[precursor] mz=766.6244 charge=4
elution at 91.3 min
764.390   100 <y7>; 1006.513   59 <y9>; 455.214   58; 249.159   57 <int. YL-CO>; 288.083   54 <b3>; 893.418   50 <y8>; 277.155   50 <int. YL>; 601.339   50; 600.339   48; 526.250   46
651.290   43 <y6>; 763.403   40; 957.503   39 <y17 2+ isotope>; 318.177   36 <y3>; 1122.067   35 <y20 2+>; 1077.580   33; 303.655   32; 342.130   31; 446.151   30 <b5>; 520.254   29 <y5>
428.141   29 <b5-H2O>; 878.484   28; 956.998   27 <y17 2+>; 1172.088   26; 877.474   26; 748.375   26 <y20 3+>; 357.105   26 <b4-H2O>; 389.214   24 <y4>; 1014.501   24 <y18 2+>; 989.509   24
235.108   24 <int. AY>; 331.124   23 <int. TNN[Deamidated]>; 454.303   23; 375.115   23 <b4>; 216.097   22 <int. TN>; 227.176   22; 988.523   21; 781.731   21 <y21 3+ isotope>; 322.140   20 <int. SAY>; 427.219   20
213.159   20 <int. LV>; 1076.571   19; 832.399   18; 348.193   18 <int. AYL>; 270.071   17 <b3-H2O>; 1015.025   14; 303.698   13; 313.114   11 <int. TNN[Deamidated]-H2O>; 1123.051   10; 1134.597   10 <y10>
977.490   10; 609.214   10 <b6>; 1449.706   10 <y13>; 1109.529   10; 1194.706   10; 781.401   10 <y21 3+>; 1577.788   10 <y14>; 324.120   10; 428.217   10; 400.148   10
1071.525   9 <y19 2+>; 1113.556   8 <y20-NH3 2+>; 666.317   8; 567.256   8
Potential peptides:
* DGDSAYLVTNN[Deamidated]HVVKDAEKLEIMMANGK (confidence 55%)
* DGDSAYLVTN[Deamidated]NHVVKDAEKLEIMMANGK (confidence 40%)
From protein: Trypsin-like peptidase domain-containing protein (IGS65_007600, A0AAX1K1I7) | Protein's organism: Streptococcus mutans

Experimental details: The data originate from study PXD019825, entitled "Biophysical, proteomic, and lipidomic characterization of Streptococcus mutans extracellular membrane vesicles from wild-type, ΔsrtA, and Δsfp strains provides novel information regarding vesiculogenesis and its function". Sampled organism(s): Streptococcus mutans serotype C. Proteins were subjected to digestion with trypsin. Tandem mass spectra were obtained on Q Exactive HF.